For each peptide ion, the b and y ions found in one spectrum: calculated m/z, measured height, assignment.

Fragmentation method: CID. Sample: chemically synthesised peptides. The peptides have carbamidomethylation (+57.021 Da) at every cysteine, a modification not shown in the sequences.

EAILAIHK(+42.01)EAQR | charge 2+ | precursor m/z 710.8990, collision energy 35
1291.748 / 1 (y11), 1246.679 / 8 (b11), 1220.711 / 2 (y10),
1118.620 / 5 (b10), 1107.627 / 13 (y9), 1047.583 / 11 (b9),
994.543 / 45 (y8), 923.506 / 55 (y7), 918.541 / 16 (b8),
810.422 / 100 (y6), 748.435 / 17 (b7), 673.363 / 46 (y5),
646.378 / 11 (y11(2+)), 623.843 / 2 (b11(2+)), 611.376 / 24 (b6),
559.814 / 1 (b10(2+)), 554.317 / 35 (y9(2+)), 524.295 / 1 (b9(2+)),
503.257 / 20 (y4), 498.292 / 26 (b5), 497.775 / 9 (y8(2+)),
462.257 / 4 (y7(2+)), 459.774 / 2 (b8(2+)), 427.255 / 3 (b4),
405.714 / 9 (y6(2+)), 374.215 / 11 (y3), 314.171 / 11 (b3),
303.178 / 4 (y2)

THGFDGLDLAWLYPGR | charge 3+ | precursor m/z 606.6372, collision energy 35
1213.564 / 4 (b11), 1027.484 / 14 (b10), 956.447 / 3 (b9),
862.457 / 3 (y7), 843.363 / 5 (b8), 793.886 / 1 (b14(2+)),
791.420 / 20 (y6), 790.399 / 1 (y14(2+)), 745.359 / 23 (b13(2+)),
728.336 / 1 (b7), 663.828 / 99 (b12(2+)), 558.231 / 2 (b5),
514.246 / 18 (b10(2+)), 492.257 / 100 (y4), 478.727 / 5 (b9(2+)),
431.732 / 2 (y7(2+)), 396.214 / 10 (y6(2+)), 329.193 / 21 (y3)

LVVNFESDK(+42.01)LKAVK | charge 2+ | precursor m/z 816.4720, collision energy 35
1518.853 / 1 (y13), 1485.831 / 36 (b13), 1419.784 / 18 (y12),
1386.763 / 15 (b12), 1320.716 / 23 (y11), 1315.726 / 13 (b11),
1206.673 / 30 (y10), 1187.631 / 16 (b10), 1074.547 / 6 (b9),
1059.604 / 42 (y9), 930.562 / 38 (y8), 904.441 / 8 (b8),
843.530 / 12 (y7), 789.414 / 22 (b7), 759.930 / 19 (y13(2+)),
743.419 / 11 (b13(2+)), 728.503 / 36 (y6), 710.396 / 100 (y12(2+)),
702.382 / 18 (b6), 693.885 / 27 (b12(2+)), 660.862 / 40 (y11(2+)),
658.366 / 13 (b11(2+)), 603.840 / 13 (y10(2+)), 594.319 / 2 (b10(2+)),
573.340 / 11 (b5), 558.397 / 8 (y5), 537.777 / 2 (b9(2+)),
530.306 / 3 (y9(2+)), 465.785 / 1 (y8(2+)), 445.313 / 10 (y4),
426.271 / 5 (b4), 317.218 / 13 (y3), 312.228 / 3 (b3),
246.181 / 3 (y2)

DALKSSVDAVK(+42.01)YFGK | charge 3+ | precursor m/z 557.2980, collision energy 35
1156.621 / 1 (b11), 986.515 / 9 (b10), 969.504 / 5 (y8),
887.447 / 34 (b9), 854.477 / 5 (y7), 816.410 / 12 (b8),
783.440 / 19 (y6), 762.391 / 22 (b14(2+)), 742.411 / 20 (y13(2+)),
733.880 / 42 (b13(2+)), 701.383 / 14 (b7), 685.869 / 48 (y12(2+)),
684.372 / 100 (y5), 660.346 / 13 (b12(2+)), 621.822 / 1 (y11(2+)),
602.314 / 2 (b6), 578.814 / 28 (b11(2+)), 534.790 / 1 (y9(2+)),
515.282 / 16 (b5), 514.266 / 51 (y4), 493.761 / 37 (b10(2+)),
485.256 / 40 (y8(2+)), 444.227 / 19 (b9(2+)), 428.250 / 22 (b4),
408.709 / 6 (b8(2+)), 392.224 / 17 (y6(2+)), 351.203 / 18 (y3),
342.689 / 24 (y5(2+)), 300.155 / 5 (b3), 204.134 / 12 (y2),
187.071 / 6 (b2)

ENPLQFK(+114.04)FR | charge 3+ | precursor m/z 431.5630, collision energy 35
729.357 / 1 (b6), 711.394 / 7 (y4), 582.288 / 2 (b5),
564.325 / 12 (y3), 525.298 / 100 (y7(2+)), 486.251 / 2 (b7(2+)),
476.772 / 15 (y6(2+)), 454.230 / 2 (b4), 420.230 / 82 (y5(2+)),
356.200 / 77 (y4(2+)), 322.187 / 20 (y2), 282.666 / 16 (y3(2+)),
244.093 / 3 (b2), 175.119 / 1 (y1)

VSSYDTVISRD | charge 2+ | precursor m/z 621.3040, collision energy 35
1142.532 / 7 (y10), 1055.500 / 33 (y9), 968.468 / 12 (y8),
952.462 / 4 (b9), 865.430 / 22 (b8), 805.405 / 29 (y7),
752.346 / 24 (b7), 690.378 / 28 (y6), 653.278 / 7 (b6),
589.330 / 28 (y5), 571.770 / 16 (y10(2+)), 554.785 / 100 (b10(2+)),
552.230 / 16 (b5), 528.254 / 9 (y9(2+)), 490.262 / 73 (y4),
484.738 / 2 (y8(2+)), 437.203 / 4 (b4), 403.206 / 1 (y7(2+)),
377.178 / 56 (y3), 345.693 / 1 (y6(2+)), 290.146 / 12 (y2),
187.108 / 2 (b2)

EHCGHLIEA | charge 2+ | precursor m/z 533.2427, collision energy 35
847.388 / 50 (b7), 799.377 / 24 (y7), 734.304 / 10 (b6),
639.346 / 4 (y6), 621.220 / 4 (b5), 488.719 / 100 (b8(2+)),
484.161 / 4 (b4), 468.721 / 5 (y8(2+)), 445.266 / 4 (y4),
427.139 / 4 (b3), 424.198 / 9 (b7(2+)), 367.656 / 6 (b6(2+)),
332.182 / 8 (y3), 267.109 / 8 (b2), 219.098 / 18 (y2)